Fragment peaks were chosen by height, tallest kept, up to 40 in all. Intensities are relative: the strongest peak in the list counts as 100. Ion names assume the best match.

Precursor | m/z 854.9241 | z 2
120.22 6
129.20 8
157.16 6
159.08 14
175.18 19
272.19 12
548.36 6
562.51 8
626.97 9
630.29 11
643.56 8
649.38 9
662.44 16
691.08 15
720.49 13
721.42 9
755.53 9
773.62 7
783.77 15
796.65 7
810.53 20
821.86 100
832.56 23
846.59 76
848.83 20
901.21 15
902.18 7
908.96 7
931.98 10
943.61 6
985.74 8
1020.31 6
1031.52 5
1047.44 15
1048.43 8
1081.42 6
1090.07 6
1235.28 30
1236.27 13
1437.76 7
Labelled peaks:
175.18  y1
662.44  y5
1437.76  y12
272.19  b2
1047.44  b9
157.16  y1-18
129.20  a1
120.22  imm. F
159.08  imm. W
1048.43  b9 13C
Best match: RDAFVNSQEWTLSR
Match confidence: 60%

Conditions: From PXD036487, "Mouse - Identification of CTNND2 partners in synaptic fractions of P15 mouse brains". Source organism: Mus musculus. Conditions of this sample: strain: Swiss; material: brain synaptic membrane fraction; time: postnatal day 15. For digestion, trypsin was used. Instrument: Orbitrap Fusion, HCD. Fragment tolerance: 0.5 m/z.